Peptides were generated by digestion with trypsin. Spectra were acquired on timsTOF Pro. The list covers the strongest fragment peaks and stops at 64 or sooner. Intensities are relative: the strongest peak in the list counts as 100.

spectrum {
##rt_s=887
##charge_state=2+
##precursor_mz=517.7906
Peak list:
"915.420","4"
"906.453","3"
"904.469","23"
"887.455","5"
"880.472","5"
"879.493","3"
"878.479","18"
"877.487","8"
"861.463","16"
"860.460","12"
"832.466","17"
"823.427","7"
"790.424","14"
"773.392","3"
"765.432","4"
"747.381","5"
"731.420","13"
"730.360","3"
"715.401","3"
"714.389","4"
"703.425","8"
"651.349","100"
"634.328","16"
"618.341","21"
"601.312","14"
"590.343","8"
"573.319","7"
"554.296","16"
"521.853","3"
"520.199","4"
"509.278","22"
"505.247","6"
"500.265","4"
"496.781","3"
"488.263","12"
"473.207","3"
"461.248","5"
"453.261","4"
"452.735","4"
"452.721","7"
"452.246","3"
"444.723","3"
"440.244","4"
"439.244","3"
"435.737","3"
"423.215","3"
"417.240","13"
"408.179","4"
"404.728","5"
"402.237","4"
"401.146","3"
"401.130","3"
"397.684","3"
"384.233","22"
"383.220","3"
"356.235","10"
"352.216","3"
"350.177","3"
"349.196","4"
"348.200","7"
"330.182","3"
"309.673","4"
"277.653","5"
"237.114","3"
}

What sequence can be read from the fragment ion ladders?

A precursor at m/z 517.7906 with charge 2+ means a neutral mass of 1033.567 Da.

The y series goes from the C-terminus, and its starting value is water plus a proton (19.018):
y? 417.240: +398.222 = a stretch of undetermined residues
y? 554.296: +137.056 = H
y? 651.349: +97.053 = P
Mass difference, last y ion to MH+: 383.22 = a stretch of undetermined residues

b ions, from the N-terminus, starting at a proton (1.007):
b? 384.233: +383.226 = a stretch of undetermined residues
b? 618.341: +234.108 = possibly A + Y, or F + S, or H + P (order not shown)
b? 731.420: +113.079 = L/I
b? 860.460: +129.040 = E
Difference between MH+ less water and the last b ion: 156.10 = R

What the steps support is {383.226}PHLER; they leave the rest open. Any L could be I.

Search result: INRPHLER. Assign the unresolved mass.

INR weighs 383.228, for the gap of 383.226.
Total: 1033.578 Da calculated, 1033.567 Da from the precursor.

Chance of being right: 99%
Fragment ions: 651.349 -> y5, 904.469 -> y7-NH3, 384.233 -> b3, 509.278 -> prec-NH3^2, 618.341 -> b5, 832.466 -> a7, 634.328 -> y5-NH3, 554.296 -> y4, 790.424 -> y6-NH3, 601.312 -> b5-NH3, 417.240 -> y3, 731.420 -> b6, 860.460 -> b7, 356.235 -> a3, 590.343 -> a5, 703.425 -> a6, 348.200 -> internal PHL, 461.248 -> y7^2, 277.653 -> y4^2, 309.673 -> b5^2, 714.389 -> b6-NH3, 452.735 -> y7-NH3^2, 452.246 -> y7-H2O^2